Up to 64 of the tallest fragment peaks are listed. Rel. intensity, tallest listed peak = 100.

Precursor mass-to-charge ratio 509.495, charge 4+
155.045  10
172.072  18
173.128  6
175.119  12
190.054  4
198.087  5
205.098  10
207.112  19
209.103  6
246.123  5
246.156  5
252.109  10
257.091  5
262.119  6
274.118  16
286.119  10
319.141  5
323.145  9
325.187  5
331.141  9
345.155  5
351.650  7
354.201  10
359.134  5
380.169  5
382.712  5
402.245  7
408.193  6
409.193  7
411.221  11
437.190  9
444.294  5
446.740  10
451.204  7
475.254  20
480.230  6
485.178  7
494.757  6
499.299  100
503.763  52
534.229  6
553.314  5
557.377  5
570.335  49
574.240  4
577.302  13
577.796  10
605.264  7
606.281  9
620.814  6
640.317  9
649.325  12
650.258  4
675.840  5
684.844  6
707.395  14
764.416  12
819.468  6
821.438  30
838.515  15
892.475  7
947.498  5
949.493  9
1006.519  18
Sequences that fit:
#1 GNFGGSFAGSFGGAGGHAPGVAR 99%
Formula: C89H127N29O27
Share of listed intensity explained: 70%
Protein match: Heterogeneous nuclear ribonucleoprotein M (HNRNPM, P52272)
Observed mass: 2033.951 Da
What each peak is: y1 +R at 175.119, y2 +A at 246.156, y4 +GV at 402.245, y5 +P at 499.299, y6 +A at 570.335, y7 +H at 707.395, y7²⁺ at 354.201, y8 +G at 764.416, y8²⁺ at 382.712, y9 +G at 821.438, y9²⁺ at 411.221, y10 +A at 892.475, y10²⁺ at 446.740, y11 +G at 949.493, y11²⁺ at 475.254, y12 +G at 1006.519, y12²⁺ at 503.763, y13²⁺ +F at 577.302, y14²⁺ +S at 620.814, y15²⁺ +G at 649.325, y16²⁺ +A at 684.844, b2 +GN at 172.072, b3 +F at 319.141, y6-NH3 at 553.314, y15-H2O²⁺ at 640.317, y16-H2O²⁺ at 675.840, b2-NH3 at 155.045, b4-NH3 at 359.134, b7-NH3 at 650.258, int(FG) at 205.098, int(HA) at 209.103, int(GGH) at 252.109, int(NF) at 262.119, int(AGGH) at 323.145, int(APGV) at 325.187

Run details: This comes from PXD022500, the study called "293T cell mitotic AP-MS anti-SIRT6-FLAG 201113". Sample source (organism): Homo sapiens. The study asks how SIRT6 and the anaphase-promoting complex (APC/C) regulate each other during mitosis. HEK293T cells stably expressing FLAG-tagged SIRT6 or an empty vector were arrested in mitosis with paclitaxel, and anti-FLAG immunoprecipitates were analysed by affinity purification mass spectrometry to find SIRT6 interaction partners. Recorded for this sample: strain: HEK293T; material: cells; treatment: paclitaxel (mitotic arrest); time: mitosis; medium: DMEM with 10% fetal bovine serum; extract: anti-FLAG immunoprecipitation, in-gel digest. Enzyme used for proteolysis: trypsin. Fragmentation by HCD; spectra measured on Q Exactive HF.